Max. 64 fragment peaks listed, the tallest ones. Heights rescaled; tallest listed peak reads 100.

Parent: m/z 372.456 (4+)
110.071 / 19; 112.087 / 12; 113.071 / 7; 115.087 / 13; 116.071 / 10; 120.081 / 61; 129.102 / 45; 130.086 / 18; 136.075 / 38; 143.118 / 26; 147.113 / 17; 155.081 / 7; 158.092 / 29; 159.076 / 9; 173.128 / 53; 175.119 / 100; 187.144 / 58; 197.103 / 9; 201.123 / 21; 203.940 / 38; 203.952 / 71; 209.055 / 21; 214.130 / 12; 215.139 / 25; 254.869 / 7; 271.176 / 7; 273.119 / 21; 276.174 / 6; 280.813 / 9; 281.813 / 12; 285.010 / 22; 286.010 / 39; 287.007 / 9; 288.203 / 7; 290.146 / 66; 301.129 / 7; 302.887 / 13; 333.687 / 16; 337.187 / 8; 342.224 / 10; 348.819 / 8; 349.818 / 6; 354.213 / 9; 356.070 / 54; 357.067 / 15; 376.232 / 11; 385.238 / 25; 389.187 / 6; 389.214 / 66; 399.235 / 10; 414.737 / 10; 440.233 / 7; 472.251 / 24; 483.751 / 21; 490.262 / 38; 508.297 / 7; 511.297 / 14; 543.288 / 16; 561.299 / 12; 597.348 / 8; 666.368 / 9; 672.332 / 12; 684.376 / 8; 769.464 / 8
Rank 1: GRKPSASLEATVDR, 0.99
Modifications: none
Chemical formula: C61H107N21O22
Monoisotopic mass: 1485.7900 Da
Bond coverage: 10 of 13
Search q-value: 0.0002
Neutral mass: 1485.795 Da
Stretches of unproven order: G1-R2, P4-A6
Matched peaks: {"112.087": "immonium R-NH3", "158.092": "y1-NH3", "175.119": "y1", "197.103": "b2-NH3", "214.130": "b2", "273.119": "y2-NH3", "290.146": "y2", "333.687": "b7-H2O(2+)", "342.224": "b3", "389.214": "y3", "399.235": "b8(2+)", "472.251": "y4-H2O", "490.262": "y4", "508.297": "b5-H2O", "543.288": "y5-H2O", "561.299": "y5", "597.348": "b6", "666.368": "b7-H2O", "672.332": "y6-H2O", "684.376": "b7"}

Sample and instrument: The material is from Mus musculus. Experimental condition: genotype: wild type; treatment: IgG control pull-down. Protease: trypsin. The spectra come from Q Exactive, and fragmentation was by HCD.